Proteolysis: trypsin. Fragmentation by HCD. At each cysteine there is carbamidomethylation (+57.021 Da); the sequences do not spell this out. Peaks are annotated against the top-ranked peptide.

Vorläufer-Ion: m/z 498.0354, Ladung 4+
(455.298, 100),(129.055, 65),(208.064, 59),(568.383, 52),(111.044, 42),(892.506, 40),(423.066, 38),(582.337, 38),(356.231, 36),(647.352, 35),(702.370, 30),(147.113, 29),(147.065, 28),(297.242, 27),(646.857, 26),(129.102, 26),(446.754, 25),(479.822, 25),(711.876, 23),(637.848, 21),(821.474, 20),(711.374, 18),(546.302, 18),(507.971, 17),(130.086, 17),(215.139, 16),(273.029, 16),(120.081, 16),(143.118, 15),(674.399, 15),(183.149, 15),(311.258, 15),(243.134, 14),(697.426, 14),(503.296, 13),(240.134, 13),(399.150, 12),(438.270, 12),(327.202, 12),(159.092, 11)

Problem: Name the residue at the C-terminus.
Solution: Lysine (K)

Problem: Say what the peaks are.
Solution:
147.113  y1
546.302  y4
674.399  y5
821.474  y6
892.506  y7
446.754  y7++
503.296  y8++
582.337  y10++
646.857  y11++
711.374  y12++
356.231  b3
455.298  b4
568.383  b5
697.426  b6
129.102  y1-H2O
130.086  y1-NH3
637.848  y11-H2O++
702.370  y12-H2O++
240.134  b2-NH3
120.081  b2-H2O++
438.270  b4-NH3
215.139  int TI
243.134  int LE
327.202  int QVV
159.092  immonium W
711.876  y12++ M+1

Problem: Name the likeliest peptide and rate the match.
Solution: KQVVLEEGTIAFKNWVK
Estimated probability: 99%

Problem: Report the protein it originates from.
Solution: Platelet glycoprotein 4 (CD36, P16671), residues 40 to 56.

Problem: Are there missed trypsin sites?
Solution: Missed sites: 2, after K1 and K13.

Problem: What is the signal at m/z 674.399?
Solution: It is y5 at m/z 674.399: the last 5 residues (KNWVK), charge 1+.

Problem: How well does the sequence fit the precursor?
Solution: The calculated value is m/z 498.0347, and the resulting error is +1.5 ppm.